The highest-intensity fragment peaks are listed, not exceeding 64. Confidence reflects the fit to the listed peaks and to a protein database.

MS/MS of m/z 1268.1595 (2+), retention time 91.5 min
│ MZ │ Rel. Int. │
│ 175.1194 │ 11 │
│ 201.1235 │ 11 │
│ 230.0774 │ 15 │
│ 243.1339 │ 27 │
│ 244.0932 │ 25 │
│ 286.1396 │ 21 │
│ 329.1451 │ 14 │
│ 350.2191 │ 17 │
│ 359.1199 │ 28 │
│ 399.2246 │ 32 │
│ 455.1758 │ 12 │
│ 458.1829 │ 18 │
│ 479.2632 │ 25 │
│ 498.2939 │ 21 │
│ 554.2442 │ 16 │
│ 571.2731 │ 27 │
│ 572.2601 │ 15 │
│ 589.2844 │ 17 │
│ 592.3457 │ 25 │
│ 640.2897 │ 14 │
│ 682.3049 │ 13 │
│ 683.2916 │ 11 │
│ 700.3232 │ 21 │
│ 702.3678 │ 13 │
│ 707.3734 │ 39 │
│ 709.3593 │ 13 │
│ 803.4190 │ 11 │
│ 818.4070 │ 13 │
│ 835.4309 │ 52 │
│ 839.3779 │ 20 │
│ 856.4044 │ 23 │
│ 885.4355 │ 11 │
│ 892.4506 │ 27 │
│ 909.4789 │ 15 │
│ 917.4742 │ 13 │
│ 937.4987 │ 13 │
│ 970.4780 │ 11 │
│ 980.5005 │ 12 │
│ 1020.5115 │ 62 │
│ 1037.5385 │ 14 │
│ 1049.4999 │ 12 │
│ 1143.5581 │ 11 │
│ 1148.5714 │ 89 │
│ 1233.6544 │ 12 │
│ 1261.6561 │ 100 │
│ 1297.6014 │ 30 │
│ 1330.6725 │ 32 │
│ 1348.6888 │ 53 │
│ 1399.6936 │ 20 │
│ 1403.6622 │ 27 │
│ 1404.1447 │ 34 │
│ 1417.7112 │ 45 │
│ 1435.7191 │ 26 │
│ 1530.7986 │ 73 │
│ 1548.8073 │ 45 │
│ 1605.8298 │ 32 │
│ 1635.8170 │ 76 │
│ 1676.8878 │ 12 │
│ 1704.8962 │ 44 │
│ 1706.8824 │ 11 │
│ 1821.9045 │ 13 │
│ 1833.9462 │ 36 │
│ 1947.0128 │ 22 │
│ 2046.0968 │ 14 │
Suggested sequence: IVHELDQGQQLSSIGVELVDNEL
Match confidence: 99%
Calculated mass: 2534.2864 Da
Error: +7.1 ppm
Intensity explained: 70%
Bond coverage: 17 of 22
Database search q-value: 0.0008
Assigned peaks: 201.12 internal LS | 230.08 internal DN | 243.13 y2-H2O | 244.09 internal DQ | 286.14 internal GVE | 329.15 internal VDN | 350.22 b3 | 359.12 internal DNE | 399.22 internal IGVE | 479.26 b4 | 571.27 y5-H2O | 572.26 y5-NH3 | 589.28 y5 | 592.35 b5 | 702.37 y6 | 707.37 b6 | 709.36 b13-H2O++ | 803.42 b15++ | 818.41 b7-NH3 | 835.43 b7 | 892.45 b8 | 917.47 b17++ | 970.48 y9-NH3 | 1020.51 b9 | 1148.57 b10 | 1233.65 a11 | 1261.66 b11 | 1330.67 b12-H2O | 1348.69 b12 | 1417.71 b13-H2O | 1435.72 b13 | 1530.80 b14-H2O | 1548.81 b14 | 1605.83 b15 | 1704.90 b16 | 1833.95 b17 | 1947.01 b18 | 2046.10 b19

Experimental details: The material is from Homo sapiens. Experimental condition: material: cells; extract: anti-Flag immunoprecipitation. Proteolysis: trypsin. The instrument was Q Exactive HF, and the fragmentation method was HCD.